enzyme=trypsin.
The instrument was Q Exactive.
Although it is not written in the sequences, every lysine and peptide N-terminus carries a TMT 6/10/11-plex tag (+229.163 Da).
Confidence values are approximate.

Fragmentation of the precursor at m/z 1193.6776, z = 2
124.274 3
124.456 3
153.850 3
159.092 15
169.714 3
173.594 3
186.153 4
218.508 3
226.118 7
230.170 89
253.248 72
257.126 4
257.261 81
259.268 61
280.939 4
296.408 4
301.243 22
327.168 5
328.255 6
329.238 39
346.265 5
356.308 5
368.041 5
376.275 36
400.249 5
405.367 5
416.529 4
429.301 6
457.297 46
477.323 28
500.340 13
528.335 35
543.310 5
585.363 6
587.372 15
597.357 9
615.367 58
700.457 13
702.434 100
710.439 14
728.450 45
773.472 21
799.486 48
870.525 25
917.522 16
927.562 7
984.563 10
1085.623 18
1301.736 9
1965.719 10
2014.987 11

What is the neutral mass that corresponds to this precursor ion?
2385.341 Da [(m/z − 1.00728) × 2].

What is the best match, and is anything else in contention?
{"VQASIAANTWVVSGAPQTK": 0.99}

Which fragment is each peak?
y1 (376.275) | y2 (477.323) | y4 (702.434) | y5 (773.472) | y7 (917.522) | y10 (1301.736) | b1 (329.238) | b2 (457.297) | b3 (528.335) | b4 (615.367) | b5 (728.450) | b6 (799.486) | b7 (870.525) | b8 (984.563) | b9 (1085.623) | y3-H2O (587.372) | b4-H2O (597.357) | b5-H2O (710.439) | a1 (301.243) | a2 (429.301) | a3 (500.340) | a5 (700.457) | int(PQ) (226.118) | int(AAN) (257.126) | int(PQT) (327.168) | Imm-W (159.092) | tag ion (230.170)

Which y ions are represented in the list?
y1, y2, y4, y5, y7 and y10.